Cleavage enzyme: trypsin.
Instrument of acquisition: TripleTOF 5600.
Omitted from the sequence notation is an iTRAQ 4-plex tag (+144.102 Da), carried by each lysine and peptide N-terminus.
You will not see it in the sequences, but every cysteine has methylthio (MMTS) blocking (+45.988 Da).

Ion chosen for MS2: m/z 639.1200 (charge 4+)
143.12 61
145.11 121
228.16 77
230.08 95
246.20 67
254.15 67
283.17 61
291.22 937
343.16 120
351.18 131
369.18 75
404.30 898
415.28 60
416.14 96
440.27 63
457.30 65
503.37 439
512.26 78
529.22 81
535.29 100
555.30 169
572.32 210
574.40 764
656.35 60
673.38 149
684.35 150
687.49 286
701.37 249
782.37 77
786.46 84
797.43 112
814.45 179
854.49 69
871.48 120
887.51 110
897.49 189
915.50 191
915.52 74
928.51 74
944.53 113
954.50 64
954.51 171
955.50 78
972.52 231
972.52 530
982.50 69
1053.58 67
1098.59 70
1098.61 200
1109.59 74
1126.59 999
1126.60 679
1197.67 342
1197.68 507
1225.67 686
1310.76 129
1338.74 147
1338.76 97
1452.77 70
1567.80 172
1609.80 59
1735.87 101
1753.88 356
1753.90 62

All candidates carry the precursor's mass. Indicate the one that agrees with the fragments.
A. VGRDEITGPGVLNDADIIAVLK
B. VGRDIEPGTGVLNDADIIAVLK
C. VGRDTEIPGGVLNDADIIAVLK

Answer: A (VGRDEITGPGVLNDADIIAVLK). Tally of matched b and y ions: 19 for A, 15 for B and 16 for C.

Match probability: 99%
Marked peaks: {"145.11": "intact tag", "230.08": "ND internal", "291.22": "y1", "343.16": "LND internal", "351.18": "b5^2+", "404.30": "y2", "416.14": "NDAD internal", "440.27": "b3-NH3", "457.30": "b3", "503.37": "y3", "535.29": "b9^2+", "555.30": "b4-NH3", "572.32": "b4", "574.40": "y4", "673.38": "a5", "684.35": "b5-NH3", "687.49": "y5", "701.37": "b5", "797.43": "b6-NH3", "814.45": "b6", "887.51": "a7", "897.49": "b7-H2O", "915.50": "b7", "944.53": "a8", "954.51": "b8-H2O", "955.50": "b8-NH3", "972.52": "b8", "1109.59": "b10-NH3", "1126.60": "b10", "1197.67": "a11", "1197.68": "y10-H2O", "1225.67": "b11", "1310.76": "y11-H2O", "1338.74": "b12", "1452.77": "b13", "1567.80": "b14", "1735.87": "b16-H2O", "1753.88": "b16"}